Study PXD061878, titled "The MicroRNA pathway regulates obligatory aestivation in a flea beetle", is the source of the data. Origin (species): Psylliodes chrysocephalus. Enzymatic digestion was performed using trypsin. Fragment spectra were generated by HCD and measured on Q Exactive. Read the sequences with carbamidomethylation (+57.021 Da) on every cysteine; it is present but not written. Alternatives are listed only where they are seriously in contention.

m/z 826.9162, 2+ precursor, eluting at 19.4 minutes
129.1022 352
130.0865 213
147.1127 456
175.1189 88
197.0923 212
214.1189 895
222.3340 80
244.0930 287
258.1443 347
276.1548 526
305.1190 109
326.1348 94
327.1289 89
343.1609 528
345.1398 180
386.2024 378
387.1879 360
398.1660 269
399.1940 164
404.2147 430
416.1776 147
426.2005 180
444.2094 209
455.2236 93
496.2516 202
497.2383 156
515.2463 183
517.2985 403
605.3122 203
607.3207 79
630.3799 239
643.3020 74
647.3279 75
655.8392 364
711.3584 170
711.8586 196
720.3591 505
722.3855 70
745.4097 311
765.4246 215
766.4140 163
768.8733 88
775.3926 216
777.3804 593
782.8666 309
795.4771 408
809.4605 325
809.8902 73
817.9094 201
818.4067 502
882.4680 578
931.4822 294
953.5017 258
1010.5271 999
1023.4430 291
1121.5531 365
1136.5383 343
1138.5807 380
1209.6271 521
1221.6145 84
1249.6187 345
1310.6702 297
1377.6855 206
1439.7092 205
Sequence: VNETAQGAHDIIQEK
Estimated confidence: confident, 99%
Could also be: none close
PTMs: none
Elemental formula: C69H113N21O26
Precursor error: +0.8 ppm
Intensity explained: 83%
Backbone bonds with an ion: 14 of 14
Protein: Uncharacterized protein (PSYICH_LOCUS7382, A0A9P0GE83)
Species: Psylliodes chrysocephalus
Neutral mass: 1651.818 Da
Residues the ladder does not order: none
Assigned peaks: 129.1022 y1-18 | 130.0865 y1-17 | 147.1127 y1 | 197.0923 b2-17 | 214.1189 b2 | 244.0930 int(NE) | 258.1443 y2-18 | 276.1548 y2 | 326.1348 b3-17 | 327.1289 int(NET-18) | 343.1609 b3 | 345.1398 int(NET) | 386.2024 y3-18 | 387.1879 y3-17 | 404.2147 y3 | 416.1776 int(NETA) | 426.2005 b4-18 | 444.2094 b4 | 497.2383 b5-18 | 515.2463 b5 | 517.2985 y4 | 605.3122 y11^2 | 630.3799 y5 | 643.3020 b6 | 647.3279 y12-17^2 | 655.8392 y12^2 | 711.3584 y13-18^2 | 711.8586 y13-18^2 isotope | 720.3591 y13^2 | 745.4097 y6 | 768.8733 y14-17^2 | 777.3804 y14^2 | 817.9094 prec-18^2 | 818.4067 prec-17^2 | 882.4680 y7 | 953.5017 y8 | 1010.5271 y9 | 1023.4430 b10 | 1121.5531 y10-17 | 1136.5383 b11 | 1138.5807 y10 | 1209.6271 y11 | 1221.6145 a12 | 1249.6187 b12 | 1310.6702 y12 | 1377.6855 b13 | 1439.7092 y13